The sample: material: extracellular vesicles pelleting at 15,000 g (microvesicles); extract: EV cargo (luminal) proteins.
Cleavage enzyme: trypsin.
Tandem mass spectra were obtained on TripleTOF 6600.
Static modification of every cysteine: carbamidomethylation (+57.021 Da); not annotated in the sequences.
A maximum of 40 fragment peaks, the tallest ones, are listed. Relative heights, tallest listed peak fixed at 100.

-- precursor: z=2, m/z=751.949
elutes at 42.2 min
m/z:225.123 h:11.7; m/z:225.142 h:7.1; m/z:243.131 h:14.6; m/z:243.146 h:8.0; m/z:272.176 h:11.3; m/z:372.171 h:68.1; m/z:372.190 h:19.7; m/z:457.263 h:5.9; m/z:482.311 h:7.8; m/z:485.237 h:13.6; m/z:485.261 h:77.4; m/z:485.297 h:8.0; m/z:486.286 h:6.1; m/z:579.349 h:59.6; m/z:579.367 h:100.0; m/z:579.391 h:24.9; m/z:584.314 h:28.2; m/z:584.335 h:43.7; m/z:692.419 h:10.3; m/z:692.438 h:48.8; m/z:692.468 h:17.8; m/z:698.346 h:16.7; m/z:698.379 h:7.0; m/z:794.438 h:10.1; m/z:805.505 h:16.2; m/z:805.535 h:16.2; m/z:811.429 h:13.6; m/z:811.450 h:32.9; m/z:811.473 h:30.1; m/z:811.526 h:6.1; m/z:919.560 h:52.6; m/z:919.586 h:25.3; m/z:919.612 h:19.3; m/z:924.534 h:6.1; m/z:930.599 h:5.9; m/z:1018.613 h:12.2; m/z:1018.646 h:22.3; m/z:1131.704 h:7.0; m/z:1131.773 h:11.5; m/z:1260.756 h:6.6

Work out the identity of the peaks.
272.176	y2
482.311	y4
579.367	y5
692.438	y6
805.535	y7
919.560	y8
1018.646	y9
1131.704	y10
1260.756	y11
243.131	b2
372.171	b3
485.261	b4
584.335	b5
698.379	b6
811.450	b7
924.534	b8
225.123	b2-H2O
794.438	b7-NH3
457.263	a4

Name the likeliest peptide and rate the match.
(+42.01)-SLELVNIIPPLPR
Confidence: 99%

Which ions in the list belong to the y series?
y2, y4, y5, y6, y7, y8, y9, y10 and y11.